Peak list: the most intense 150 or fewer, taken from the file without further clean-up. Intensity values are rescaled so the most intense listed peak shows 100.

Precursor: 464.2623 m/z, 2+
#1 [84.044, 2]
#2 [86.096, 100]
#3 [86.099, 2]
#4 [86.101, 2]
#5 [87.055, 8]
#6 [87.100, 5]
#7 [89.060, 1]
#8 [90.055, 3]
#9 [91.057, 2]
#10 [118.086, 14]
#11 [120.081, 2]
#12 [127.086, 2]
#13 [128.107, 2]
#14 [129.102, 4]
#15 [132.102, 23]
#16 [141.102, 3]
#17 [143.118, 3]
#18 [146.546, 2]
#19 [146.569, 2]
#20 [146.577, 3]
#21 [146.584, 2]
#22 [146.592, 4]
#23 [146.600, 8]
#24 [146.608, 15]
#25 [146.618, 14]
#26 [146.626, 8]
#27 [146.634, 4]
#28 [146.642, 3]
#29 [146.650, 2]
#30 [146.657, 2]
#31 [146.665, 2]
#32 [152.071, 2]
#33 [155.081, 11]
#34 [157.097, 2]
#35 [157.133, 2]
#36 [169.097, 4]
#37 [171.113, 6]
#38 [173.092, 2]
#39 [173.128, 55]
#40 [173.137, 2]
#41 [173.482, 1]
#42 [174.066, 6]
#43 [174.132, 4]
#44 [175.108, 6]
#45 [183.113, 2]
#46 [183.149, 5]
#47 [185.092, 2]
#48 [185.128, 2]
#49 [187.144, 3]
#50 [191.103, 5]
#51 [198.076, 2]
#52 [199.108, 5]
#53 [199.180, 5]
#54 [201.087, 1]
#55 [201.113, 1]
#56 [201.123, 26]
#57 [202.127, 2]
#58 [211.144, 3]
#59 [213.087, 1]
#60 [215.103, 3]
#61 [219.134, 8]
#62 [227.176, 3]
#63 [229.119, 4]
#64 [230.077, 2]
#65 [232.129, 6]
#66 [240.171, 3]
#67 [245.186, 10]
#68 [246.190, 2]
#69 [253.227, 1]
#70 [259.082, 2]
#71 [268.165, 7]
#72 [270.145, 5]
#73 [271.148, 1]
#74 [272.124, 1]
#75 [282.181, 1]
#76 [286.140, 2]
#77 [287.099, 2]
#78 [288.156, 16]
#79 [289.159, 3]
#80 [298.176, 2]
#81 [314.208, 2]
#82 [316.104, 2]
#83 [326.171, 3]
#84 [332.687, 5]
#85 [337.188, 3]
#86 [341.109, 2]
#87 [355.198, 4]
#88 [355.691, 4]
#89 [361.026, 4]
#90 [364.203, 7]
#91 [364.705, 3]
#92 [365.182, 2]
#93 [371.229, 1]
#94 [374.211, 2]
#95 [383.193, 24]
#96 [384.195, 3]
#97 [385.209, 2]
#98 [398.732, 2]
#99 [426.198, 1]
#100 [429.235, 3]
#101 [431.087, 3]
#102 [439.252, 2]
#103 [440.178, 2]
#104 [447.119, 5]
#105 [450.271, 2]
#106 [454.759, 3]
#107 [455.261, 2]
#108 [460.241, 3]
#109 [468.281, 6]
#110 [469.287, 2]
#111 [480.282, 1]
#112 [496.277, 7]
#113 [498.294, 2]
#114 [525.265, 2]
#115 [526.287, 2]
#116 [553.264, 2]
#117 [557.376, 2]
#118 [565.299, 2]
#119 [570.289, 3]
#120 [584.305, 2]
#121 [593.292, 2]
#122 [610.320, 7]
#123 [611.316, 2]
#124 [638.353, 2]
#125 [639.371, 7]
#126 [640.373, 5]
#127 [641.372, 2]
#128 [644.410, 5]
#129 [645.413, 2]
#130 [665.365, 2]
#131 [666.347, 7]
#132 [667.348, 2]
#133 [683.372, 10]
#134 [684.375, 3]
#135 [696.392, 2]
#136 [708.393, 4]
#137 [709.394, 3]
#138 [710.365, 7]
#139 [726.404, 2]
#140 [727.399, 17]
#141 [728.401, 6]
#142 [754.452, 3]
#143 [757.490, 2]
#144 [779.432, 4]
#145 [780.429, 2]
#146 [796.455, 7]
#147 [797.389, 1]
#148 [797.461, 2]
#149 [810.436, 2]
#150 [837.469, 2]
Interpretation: SLPGIDINV - very high, 99%
Formula: C41H70N10O14
Calculated monoisotopic mass: 926.5073 Da
Intensity explained: 43%
Cleavages seen: 6 of 8
Protein's organism: Homo sapiens
Labelled peaks: 86.10 (imm. L/I) | 173.13 (a2) | 201.12 (b2) | 383.19 (int PGID) | 727.40 (y7) | 118.09 (y1) | 87.06 (imm. N) | 496.28 (int PGIDI) | 610.32 (int PGIDIN) | 268.17 (int LPG) | 710.37 (y7-NH3) | 468.28 (b5) | 728.40 (y7 iso1) | 232.13 (y2) | 355.20 (b4) | 384.20 (int PGID iso1) | 337.19 (b4-H2O) | 460.24 (y4) | 215.10 (y2-NH3) | 286.14 (int GID) | 810.44 (b8) | 469.29 (b5 iso1) | 696.39 (b7) | 202.13 (b2 iso1) | 183.11 (b2-H2O) | 298.18 (b3) | 565.30 (b6-H2O) | 450.27 (b5-H2O)

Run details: The biological material was derived from Homo sapiens. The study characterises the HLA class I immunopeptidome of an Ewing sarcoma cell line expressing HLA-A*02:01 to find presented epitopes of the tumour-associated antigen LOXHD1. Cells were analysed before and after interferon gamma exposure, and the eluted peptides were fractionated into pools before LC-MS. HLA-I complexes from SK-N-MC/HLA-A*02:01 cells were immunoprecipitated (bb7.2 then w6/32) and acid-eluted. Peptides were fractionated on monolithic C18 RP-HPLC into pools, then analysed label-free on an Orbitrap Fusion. Conditions of this sample: run type: fraction series; strain: SK-N-MC expressing HLA-A*02:01; material: cells; health: Ewing sarcoma; treatment: interferon gamma; dose: 100 IU/mL; time: 24 h; extract: HLA class I peptides (bb7.2 immunoprecipitation); fraction: 4. The peptides went into the measurement without being digested by a protease. Spectra from Orbitrap Fusion, fragmentation method HCD.